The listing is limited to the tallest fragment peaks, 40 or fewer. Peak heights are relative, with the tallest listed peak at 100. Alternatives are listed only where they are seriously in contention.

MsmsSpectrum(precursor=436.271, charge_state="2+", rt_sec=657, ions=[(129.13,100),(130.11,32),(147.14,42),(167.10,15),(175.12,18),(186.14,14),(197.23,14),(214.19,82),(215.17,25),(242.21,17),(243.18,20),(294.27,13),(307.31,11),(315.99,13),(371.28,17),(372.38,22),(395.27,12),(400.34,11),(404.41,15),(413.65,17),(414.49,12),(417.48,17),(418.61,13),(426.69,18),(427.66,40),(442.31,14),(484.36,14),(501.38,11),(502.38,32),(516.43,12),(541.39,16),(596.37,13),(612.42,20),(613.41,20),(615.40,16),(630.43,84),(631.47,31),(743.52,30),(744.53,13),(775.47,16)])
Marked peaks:
  129.13 b1
  147.14 y1
  214.19 a2
  242.21 b2
  315.99 y5²⁺
  371.28 y3-NH3
  372.38 y6²⁺
  427.66 precursor-H2O²⁺
  484.36 b4
  502.38 y4
  612.42 b5
  630.43 y5
  631.47 y5 13C
  743.52 y6
  744.53 y6 13C
What it could be:
* (cam)-ALKNQIK, 75%
* something unlisted, 25%
Measured neutral mass: 870.527 Da

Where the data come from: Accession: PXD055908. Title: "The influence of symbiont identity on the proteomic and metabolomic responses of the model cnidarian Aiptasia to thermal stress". Material from Exaiptasia diaphana was analysed. Conditions of this sample: material: host tissue fraction (symbionts removed). The protein sample was treated with trypsin for digestion. Instrument = Orbitrap Fusion Lumos; fragmentation = HCD. Fragment tolerance: 0.5 m/z.